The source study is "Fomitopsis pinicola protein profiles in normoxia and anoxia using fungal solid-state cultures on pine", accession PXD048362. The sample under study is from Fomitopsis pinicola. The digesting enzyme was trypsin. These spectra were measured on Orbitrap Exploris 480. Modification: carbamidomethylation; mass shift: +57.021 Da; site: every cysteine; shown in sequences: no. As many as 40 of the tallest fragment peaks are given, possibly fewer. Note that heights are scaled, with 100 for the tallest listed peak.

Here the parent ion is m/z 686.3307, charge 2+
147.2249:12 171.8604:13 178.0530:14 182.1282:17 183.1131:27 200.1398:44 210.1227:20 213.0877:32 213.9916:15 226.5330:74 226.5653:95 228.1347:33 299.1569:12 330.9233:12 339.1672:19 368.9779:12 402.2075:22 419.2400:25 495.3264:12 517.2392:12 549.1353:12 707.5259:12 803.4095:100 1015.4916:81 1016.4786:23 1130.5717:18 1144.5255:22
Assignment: QVEPDPASEPFR
Certainty: 90%
PTMs: none
Chemical formula: C60H90N16O21
Calculated mass: 1370.6466 Da
Mass error: +0.1 ppm
Matched intensity: 50%
Labelled peaks: 803.4095 y7, 1015.4916 y9, 200.1398 a2, 228.1347 b2, 213.0877 internal-PD, 419.2400 y3, 1144.5255 y10, 402.2075 y7++, 210.1227 b2-H2O, 339.1672 b3-H2O